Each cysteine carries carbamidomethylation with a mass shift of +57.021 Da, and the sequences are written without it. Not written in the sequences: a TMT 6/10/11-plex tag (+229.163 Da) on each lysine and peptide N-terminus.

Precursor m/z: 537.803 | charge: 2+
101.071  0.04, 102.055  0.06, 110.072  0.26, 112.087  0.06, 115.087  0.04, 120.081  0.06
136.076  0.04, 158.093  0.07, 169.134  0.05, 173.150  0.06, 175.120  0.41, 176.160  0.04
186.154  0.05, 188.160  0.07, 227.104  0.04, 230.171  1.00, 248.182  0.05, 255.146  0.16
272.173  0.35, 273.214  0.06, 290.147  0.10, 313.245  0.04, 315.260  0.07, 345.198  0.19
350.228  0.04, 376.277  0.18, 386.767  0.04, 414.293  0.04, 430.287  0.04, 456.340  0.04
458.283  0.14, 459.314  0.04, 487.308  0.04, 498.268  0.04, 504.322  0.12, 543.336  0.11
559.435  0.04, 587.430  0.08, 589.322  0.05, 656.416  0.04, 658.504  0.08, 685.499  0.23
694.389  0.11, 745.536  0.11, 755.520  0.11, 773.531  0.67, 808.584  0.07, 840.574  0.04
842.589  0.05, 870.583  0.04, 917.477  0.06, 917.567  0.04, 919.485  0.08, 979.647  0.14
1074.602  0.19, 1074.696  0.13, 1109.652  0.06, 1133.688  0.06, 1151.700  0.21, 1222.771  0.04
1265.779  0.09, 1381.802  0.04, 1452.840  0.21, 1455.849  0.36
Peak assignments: y1 at 175.120, y2 at 290.147, b2 at 414.293, b3 at 543.336, b4 at 656.416, y1-NH3 at 158.093, a1 at 315.260, precursor at 1074.602, imm E at 102.055, imm R-NH3 at 112.087, tag ion at 230.171
Leading candidate: IAELEDR, probability 90%
Modified residues: only the fixed ones
Elemental formula: C43[13C]4H80N11[15N]O16
Theoretical neutral mass: 1073.5920 Da
Matched intensity: 28%
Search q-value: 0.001
Source protein: Cingulin-like protein 1 (CGNL1, Q0VF96)
Stretches of unproven order: I1-A2

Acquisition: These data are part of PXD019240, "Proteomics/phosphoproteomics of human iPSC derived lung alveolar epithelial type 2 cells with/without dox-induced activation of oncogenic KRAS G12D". Sampled organism(s): Homo sapiens. The sample: strain: iPSC line with NKX2-1 GFP and SFTPC tdTomato reporters; material: iPSC-derived alveolar epithelial type 2 cells; genotype: doxycycline-inducible KRAS G12D in AAVS1; extract: whole proteome; tmt mix: doxycycline vs vehicle. The proteins underwent trypsin digestion. Spectrometer: Q Exactive HF-X. Fragments with a clear isotope pattern were recalculated as singly charged ions.